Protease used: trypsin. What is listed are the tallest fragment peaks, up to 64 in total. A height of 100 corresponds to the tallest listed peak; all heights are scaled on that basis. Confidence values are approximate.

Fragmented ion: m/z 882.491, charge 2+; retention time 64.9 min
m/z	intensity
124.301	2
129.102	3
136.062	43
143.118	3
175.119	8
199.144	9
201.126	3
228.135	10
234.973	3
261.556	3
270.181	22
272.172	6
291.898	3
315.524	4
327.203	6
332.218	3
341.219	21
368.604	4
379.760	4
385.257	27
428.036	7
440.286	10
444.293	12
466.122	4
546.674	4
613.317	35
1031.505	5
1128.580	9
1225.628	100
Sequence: VVAVGLPPEAMSLDIPR
How sure: 99%
Runners-up: none in contention
Modifications: none
Chemical formula: C79H134N20O23S
Calculated mass: 1762.9651 Da
Share of listed intensity explained: 70%
Bonds covered: 8 of 16
Labelled peaks: 175.119 -> y1 | 199.144 -> b2 | 201.126 -> int. SL | 228.135 -> int. AVG | 270.181 -> b3 | 272.172 -> y2 | 327.203 -> int. VAVG | 341.219 -> int. AVGL | 385.257 -> y3 | 613.317 -> y11(2+) | 1031.505 -> y9 | 1128.580 -> y10 | 1225.628 -> y11